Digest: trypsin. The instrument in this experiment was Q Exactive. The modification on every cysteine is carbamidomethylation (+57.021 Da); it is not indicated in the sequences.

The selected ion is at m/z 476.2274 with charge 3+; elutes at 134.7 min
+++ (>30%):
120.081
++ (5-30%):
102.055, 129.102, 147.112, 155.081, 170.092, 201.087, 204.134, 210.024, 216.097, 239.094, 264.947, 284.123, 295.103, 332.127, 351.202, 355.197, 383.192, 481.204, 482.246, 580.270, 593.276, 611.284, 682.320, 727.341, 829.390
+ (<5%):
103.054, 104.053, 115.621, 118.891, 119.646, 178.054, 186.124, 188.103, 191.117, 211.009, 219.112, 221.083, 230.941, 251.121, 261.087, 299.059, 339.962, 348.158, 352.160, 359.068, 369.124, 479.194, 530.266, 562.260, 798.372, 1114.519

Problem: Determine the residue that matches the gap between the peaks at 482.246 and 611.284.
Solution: Subtraction gives 129.038, which matches the residue mass of glutamate (E) (129.043).

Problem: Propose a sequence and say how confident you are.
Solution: GGTPGEVFAEMFGK (99%)

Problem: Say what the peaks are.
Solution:
120.081  Imm-F
682.320  y6
580.270  b7-H2O
351.202  y3
204.134  y2
284.123  PGE internal
481.204  b6-H2O
611.284  y5
482.246  y4
829.390  y7
383.192  PGEV internal
129.102  y1-H2O
593.276  y5-H2O
147.112  y1
155.081  PG internal
201.087  AE internal
727.341  b8-H2O
216.097  b3
332.127  AEM internal
102.055  Imm-E
186.124  y2-H2O
1114.519  y10
479.194  FAEM internal
798.372  b9-H2O
261.087  EM internal
191.117  FA-CO internal
188.103  a3
352.160  b5-H2O
104.053  Imm-M
219.112  FA internal

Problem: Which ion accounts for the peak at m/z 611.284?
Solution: m/z 611.284: y5, the last 5 residues (EMFGK), charge 1+.